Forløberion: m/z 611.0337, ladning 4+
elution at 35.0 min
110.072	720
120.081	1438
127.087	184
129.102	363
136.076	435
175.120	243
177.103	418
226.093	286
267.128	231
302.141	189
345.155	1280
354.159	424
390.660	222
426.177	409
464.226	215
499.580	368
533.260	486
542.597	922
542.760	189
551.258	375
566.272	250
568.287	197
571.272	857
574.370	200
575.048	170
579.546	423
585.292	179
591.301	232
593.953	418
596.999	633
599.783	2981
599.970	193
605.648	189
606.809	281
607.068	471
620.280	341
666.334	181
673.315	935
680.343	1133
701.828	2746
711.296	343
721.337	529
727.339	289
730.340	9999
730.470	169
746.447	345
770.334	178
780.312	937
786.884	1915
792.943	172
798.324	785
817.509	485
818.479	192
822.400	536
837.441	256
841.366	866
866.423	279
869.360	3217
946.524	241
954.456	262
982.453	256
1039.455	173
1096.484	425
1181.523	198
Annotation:
ion	m/z
y1	175.120
y7	727.339
y11^2+	542.760
y12^2+	571.272
y13^2+	599.783
y14^2+	673.315
y15^2+	701.828
y16^2+	730.340
y17^2+	786.884
y18^2+	822.400
b4	464.226
b5	551.258
b6	711.296
b7	798.324
b8	869.360
b9	982.453
b10	1039.455
b11	1096.484
b20^3+	620.280
y8-NH3	866.423
y13-NH3	1181.523
y16-H2O^2+	721.337
b5-H2O^2+	267.128
b7-H2O	780.312
b7-H2O^2+	390.660
b8-H2O^2+	426.177
a8	841.366
immonium F	120.081
immonium Y	136.076
Sequence: RGYSSC[Carbamidomethyl]SAIGGFGGGGSRGSYTSGR
Estimated probability: 0.99
Modifications: carbamidomethylation on C6
Intensity explained: 71%
Organism: Pogona vitticeps
Order taken from the database: R1-S4, G15-R18, G19-S20, Y21-G24

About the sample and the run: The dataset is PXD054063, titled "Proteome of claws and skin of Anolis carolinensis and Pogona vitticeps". Species in the dataset: Anolis carolinensis and Pogona vitticeps. The sample: material: back skin. Digest: trypsin. Fragmentation: HCD; instrument: Orbitrap Exploris 480.